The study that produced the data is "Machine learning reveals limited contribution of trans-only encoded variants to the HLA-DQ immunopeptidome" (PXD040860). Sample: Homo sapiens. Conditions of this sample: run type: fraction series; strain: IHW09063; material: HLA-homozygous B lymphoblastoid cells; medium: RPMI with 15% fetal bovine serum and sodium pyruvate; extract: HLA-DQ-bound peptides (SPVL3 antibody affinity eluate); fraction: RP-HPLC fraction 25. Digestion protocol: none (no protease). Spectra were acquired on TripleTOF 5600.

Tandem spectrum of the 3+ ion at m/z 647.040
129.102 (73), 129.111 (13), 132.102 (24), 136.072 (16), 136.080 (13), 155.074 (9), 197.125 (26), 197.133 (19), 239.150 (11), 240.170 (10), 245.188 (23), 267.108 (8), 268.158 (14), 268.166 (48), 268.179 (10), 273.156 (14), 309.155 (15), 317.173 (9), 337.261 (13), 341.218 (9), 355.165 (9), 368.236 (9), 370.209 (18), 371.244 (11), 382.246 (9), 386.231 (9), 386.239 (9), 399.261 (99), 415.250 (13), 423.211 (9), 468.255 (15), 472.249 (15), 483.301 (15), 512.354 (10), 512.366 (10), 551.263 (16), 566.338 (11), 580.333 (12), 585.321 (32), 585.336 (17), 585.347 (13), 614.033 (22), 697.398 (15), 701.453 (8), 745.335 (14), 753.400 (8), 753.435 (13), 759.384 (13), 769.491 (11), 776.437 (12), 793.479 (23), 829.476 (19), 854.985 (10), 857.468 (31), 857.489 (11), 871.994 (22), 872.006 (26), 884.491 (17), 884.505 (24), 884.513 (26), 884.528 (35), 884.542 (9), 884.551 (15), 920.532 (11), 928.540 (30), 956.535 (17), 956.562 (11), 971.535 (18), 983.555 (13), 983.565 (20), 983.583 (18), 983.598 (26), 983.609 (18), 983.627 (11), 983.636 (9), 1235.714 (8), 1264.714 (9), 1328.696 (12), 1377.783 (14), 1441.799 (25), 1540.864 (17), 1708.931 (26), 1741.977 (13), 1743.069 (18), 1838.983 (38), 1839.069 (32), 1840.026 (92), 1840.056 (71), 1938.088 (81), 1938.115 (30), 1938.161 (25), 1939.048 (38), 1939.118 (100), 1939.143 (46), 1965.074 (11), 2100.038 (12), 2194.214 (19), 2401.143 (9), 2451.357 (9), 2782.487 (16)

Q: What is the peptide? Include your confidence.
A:
1) VPSGKIM[Oxidation]QVVDEKLPGLL (almost certain, 99%)

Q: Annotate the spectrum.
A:
132.102,y1+
197.125,b2+
245.188,y2+
268.166,internal LPG
273.156,internal SGK
370.209,internal PSGK
386.239,internal SGKI
399.261,y4+
472.249,internal VDEK
483.301,y9-H2O++
512.354,y5+
769.491,y7+
829.476,a8+
857.468,b8+
871.994,y16++
884.505,y8+
920.532,y17++
928.540,a9+
956.535,b9+
983.583,y9+
1540.864,b14+
1840.026,y17+
1939.118,prec+

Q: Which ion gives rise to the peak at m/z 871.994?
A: mz=871.994; ion=y16++; description=the last 16 residues (SGKIMQVVDEKLPGLL), charge 2+

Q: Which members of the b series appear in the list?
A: b2, b8, b9 and b14.